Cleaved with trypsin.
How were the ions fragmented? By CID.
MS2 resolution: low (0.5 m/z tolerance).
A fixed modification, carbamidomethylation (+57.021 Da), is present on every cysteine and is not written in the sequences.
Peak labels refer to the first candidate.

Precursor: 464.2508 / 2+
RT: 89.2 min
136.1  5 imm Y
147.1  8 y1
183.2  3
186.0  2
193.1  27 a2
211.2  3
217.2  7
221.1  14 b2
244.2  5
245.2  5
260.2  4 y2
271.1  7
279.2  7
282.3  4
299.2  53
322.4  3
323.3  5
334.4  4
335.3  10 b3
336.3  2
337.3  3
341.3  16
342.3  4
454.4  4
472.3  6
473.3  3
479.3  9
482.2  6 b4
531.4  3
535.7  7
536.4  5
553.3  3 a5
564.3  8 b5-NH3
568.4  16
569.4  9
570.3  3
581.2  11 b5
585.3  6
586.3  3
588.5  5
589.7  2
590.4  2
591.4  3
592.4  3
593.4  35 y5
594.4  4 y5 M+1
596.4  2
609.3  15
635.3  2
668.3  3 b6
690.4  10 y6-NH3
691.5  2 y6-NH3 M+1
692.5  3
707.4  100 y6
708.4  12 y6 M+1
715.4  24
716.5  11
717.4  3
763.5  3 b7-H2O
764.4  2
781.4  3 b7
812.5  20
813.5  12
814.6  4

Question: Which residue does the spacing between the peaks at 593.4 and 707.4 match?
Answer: Difference 114.0, in line with asparagine (N) (residue mass 114.0).

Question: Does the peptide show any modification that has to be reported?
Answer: Modifications to report: none.

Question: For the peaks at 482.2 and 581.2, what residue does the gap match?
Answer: Gap of 99.0 observed, consistent with residue mass 99.1 for valine (V).

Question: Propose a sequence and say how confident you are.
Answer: GYNFVSLK
Estimated confidence: very high